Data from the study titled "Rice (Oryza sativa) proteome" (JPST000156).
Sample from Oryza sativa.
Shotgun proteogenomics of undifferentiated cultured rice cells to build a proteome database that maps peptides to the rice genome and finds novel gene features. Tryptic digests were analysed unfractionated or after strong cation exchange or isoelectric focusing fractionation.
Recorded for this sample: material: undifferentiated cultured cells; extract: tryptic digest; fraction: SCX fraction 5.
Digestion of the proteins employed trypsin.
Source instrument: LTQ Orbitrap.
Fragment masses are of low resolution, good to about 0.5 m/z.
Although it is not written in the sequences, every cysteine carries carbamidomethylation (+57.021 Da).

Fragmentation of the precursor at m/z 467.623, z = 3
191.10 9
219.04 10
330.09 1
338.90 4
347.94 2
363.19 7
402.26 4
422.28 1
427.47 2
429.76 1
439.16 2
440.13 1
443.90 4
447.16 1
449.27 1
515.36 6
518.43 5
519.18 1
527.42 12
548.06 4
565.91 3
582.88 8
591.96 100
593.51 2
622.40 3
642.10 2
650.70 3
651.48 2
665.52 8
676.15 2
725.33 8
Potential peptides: {"AFEEAKPIIAALK": 0.99}
Modifications: none
Elemental formula: C66H109N15O18
Theoretical neutral mass: 1399.8075 Da
Share of listed intensity explained: 81%
Bond coverage: 7 of 12
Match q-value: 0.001
Measured neutral mass: 1399.847 Da
Order not fixed by the main ion series: E4-A5, P7-I8, A10-K13
Labelled peaks: 591.96 y11++ | 527.42 y10++ | 219.04 b2 | 191.10 a2 | 725.33 y7 | 582.88 y11-H2O++ | 665.52 y12++ | 363.19 y7++ | 515.36 y5 | 548.06 b5 | 402.26 y4 | 676.15 b6